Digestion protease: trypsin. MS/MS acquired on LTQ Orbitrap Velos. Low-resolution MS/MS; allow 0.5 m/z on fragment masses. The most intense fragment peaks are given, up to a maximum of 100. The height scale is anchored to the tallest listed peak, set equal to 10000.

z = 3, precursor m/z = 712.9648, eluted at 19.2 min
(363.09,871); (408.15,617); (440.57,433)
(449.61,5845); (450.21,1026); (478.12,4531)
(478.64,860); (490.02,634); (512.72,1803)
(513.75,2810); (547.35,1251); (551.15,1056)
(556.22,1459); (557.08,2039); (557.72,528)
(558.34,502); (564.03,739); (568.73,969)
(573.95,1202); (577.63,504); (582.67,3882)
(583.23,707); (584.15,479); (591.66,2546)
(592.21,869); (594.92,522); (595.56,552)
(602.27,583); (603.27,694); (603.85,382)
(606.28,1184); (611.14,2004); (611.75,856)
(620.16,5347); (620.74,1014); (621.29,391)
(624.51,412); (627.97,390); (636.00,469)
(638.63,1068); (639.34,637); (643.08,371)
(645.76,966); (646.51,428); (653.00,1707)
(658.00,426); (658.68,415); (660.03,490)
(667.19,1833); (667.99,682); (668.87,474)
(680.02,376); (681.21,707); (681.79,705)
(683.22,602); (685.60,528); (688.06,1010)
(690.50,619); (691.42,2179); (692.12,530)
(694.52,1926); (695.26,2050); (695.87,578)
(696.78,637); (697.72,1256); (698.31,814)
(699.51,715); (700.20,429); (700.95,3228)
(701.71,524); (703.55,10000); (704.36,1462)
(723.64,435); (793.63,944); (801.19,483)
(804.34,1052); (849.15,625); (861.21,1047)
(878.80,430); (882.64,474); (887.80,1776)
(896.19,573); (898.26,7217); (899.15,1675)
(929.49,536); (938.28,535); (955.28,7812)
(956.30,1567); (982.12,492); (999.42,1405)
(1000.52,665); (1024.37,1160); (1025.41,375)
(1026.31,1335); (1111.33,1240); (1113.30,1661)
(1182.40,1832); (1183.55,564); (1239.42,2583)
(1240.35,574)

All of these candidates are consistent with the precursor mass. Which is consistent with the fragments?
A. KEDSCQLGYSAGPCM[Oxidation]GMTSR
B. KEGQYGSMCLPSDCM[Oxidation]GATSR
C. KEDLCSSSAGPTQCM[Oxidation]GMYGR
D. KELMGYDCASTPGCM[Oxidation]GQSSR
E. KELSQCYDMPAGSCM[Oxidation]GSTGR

Answer: A, KEDSCQLGYSAGPCM[Oxidation]GMTSR. b and y ions matched: 32 for A, 9 for B, 7 for C, 4 for D and 4 for E.

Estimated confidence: 0.95
Fragment annotation: 363.09 -> y3, 449.61 -> y8(2+), 478.12 -> y9(2+), 512.72 -> b9(2+), 513.75 -> y10(2+), 547.35 -> b10-18(2+), 551.15 -> y5, 556.22 -> b10(2+), 557.08 -> y11(2+), 582.67 -> b11-18(2+), 591.66 -> b11(2+), 611.14 -> b12-18(2+), 620.16 -> b12(2+), 638.63 -> y12(2+), 667.19 -> y13(2+), 681.21 -> y6-17, 698.31 -> y6, 793.63 -> b15(2+), 801.19 -> y7, 804.34 -> b7, 861.21 -> b8, 887.80 -> b17(2+), 898.26 -> y8, 899.15 -> y8 M+1, 955.28 -> y9, 956.30 -> y9 M+1, 1024.37 -> b9, 1025.41 -> b9 M+1, 1026.31 -> y10, 1111.33 -> b10, 1113.30 -> y11, 1182.40 -> b11, 1183.55 -> b11 M+1, 1239.42 -> b12, 1240.35 -> b12 M+1